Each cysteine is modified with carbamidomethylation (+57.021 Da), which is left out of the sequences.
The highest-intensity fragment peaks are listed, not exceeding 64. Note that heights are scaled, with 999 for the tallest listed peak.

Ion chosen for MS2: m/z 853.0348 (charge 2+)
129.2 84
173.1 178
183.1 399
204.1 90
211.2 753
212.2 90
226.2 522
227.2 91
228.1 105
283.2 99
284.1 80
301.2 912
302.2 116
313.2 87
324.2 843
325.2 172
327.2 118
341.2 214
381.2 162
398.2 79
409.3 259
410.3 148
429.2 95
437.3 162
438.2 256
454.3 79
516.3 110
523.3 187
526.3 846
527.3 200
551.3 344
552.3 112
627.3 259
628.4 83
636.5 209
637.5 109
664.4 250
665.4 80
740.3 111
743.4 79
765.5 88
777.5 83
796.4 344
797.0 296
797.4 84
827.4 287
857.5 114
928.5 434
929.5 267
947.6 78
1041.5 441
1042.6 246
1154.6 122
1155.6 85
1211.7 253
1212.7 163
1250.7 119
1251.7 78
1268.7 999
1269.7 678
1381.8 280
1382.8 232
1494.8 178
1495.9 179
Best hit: IPLIGGLLTSLTPKPGK
Estimated confidence: high, 99%
Error: +0.1 ppm
Share of listed intensity explained: 77%
Bond coverage: 15 of 16
From protein: Uncharacterized protein (Tery_1809, Q114K8)
Residues: 103-119
Residues the ladder does not order: G16-K17
Fragment assignments: 1268.7 y13; 301.2 y3; 526.3 y5; 324.2 b3; 211.2 b2; 1269.7 y13 isotope; 1041.5 y10; 928.5 y9; 183.1 a2; 796.4 y16++; 551.3 b6; 827.4 y8; 1381.8 y14; 929.5 y9 isotope; 627.3 y6; 409.3 a4; 1211.7 y12; 664.4 b7; 1042.6 y10 isotope; 1382.8 y14 isotope; 636.5 a7; 527.3 y5 isotope; 523.3 a6; 1495.9 y15 isotope; 1494.8 y15; 1212.7 y12 isotope; 437.3 b4; 1154.6 y11; 1250.7 y13-H2O; 552.3 b6 isotope; 740.3 y7; 283.2 y3-H2O; 429.2 y4; 204.1 y2; 1155.6 y11 isotope; 777.5 b8; 628.4 y6 isotope; 665.4 b7 isotope; 947.6 b10-H2O

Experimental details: Sample origin: Trichodesmium erythraeum IMS101. Sample details: strain: IMS101. The peptides result from digestion with trypsin. Recorded on Orbitrap Fusion. MS2 resolution: low (0.5 m/z tolerance).